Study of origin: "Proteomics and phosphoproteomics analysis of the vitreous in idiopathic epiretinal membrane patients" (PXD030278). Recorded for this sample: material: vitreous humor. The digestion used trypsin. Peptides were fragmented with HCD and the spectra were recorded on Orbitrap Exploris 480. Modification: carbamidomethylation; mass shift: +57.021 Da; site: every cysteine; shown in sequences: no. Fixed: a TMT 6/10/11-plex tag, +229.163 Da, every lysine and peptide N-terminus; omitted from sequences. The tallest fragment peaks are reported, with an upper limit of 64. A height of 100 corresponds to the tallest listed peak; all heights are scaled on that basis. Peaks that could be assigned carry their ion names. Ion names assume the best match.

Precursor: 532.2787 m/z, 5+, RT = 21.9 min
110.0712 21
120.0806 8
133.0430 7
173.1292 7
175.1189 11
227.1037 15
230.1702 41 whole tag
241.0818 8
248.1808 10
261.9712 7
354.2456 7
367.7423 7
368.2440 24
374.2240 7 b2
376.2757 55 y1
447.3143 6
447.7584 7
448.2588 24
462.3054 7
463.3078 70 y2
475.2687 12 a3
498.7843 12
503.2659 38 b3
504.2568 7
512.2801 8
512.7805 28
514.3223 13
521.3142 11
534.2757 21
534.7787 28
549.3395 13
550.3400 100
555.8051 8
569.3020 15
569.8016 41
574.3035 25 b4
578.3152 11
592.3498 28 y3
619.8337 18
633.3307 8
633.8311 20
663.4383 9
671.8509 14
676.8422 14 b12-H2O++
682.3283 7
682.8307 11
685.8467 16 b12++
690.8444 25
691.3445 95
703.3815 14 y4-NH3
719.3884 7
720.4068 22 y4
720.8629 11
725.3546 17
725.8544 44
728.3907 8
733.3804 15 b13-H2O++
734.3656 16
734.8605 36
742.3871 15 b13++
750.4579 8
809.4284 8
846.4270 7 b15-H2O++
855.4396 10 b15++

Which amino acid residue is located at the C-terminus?
Lysine (K)

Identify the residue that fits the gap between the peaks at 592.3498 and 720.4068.
The interval measures 128.0570 and matches glutamine (Q), residue mass 128.0586.

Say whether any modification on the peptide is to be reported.
The answer is no.

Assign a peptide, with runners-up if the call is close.
SGEATDGARPQALPEPMQESK (prob. 0.99)

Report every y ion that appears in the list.
y1, y2, y3 and y4.

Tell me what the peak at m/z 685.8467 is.
The signal at m/z 685.8467 is annotated b12++: the first 12 residues (SGEATDGARPQA), charge 2+.

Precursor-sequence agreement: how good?
Theory gives m/z 532.2779; the error is then +1.5 ppm.

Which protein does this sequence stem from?
Chromogranin-A (CHGA, P10645), residues 142 to 162.